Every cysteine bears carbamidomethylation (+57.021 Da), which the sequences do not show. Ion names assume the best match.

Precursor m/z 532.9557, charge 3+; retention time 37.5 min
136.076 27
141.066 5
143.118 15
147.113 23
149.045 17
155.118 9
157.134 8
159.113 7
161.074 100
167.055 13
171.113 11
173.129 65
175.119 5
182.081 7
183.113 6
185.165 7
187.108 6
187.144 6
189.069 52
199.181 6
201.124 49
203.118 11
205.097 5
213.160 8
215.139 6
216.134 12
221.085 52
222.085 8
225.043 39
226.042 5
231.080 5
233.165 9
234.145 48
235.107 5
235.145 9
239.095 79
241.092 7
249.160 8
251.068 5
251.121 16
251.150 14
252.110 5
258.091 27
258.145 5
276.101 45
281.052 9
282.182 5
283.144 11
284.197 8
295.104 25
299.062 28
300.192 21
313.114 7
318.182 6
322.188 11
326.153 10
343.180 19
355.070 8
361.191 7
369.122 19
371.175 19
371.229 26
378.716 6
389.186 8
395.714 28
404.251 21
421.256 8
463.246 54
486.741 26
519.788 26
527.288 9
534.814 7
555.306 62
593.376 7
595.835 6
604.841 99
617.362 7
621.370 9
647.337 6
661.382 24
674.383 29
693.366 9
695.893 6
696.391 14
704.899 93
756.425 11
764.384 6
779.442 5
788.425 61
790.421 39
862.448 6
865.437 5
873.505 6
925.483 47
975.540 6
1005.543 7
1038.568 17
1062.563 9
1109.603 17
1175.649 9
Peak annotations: 147.11 = y1 | 234.15 = y2 | 404.25 = y4 | 617.36 = y7 | 674.38 = y8 | 788.43 = y9 | 925.48 = y10 | 463.25 = y10^2 | 1038.57 = y11 | 519.79 = y11^2 | 1109.60 = y12 | 555.31 = y12^2 | 604.84 = y13^2 | 661.38 = y14^2 | 704.90 = y15^2 | 189.07 = b2 | 276.10 = b3 | 389.19 = b4 | 216.13 = y2-H2O | 595.84 = y13-H2O^2 | 695.89 = y15-H2O^2 | 696.39 = y15-NH3^2 | 258.09 = b3-H2O | 371.18 = b4-H2O | 161.07 = a2 | 361.19 = a4 | 143.12 = int VA-CO | 171.11 = int VA | 173.13 = int SL-CO | 183.11 = int SL-H2O | 185.17 = int LV-CO | 201.12 = int SL | 213.16 = int LV | 251.15 = int LH | 252.11 = int HN | 258.15 = int GIS | 282.18 = int SLV-H2O | 284.20 = int LVA | 300.19 = int SLV | 322.19 = int ALH | 371.23 = int SLVA | 421.26 = int VALH
Call: GMSLVALHNGGGVGISK
Confidence in the match: 0.99
Calculated monoisotopic mass: 1595.8454 Da; Precursor mass error: -0.1 ppm; Matched intensity: 62%; Observed mass: 1595.845 Da; Stretches of unproven order: G1-M2, G11-V13, G14-I15

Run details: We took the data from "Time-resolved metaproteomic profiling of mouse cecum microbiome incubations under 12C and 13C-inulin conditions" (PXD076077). Proteins were cut into peptides with trypsin. The instrument was Orbitrap Fusion, and the fragmentation method was HCD.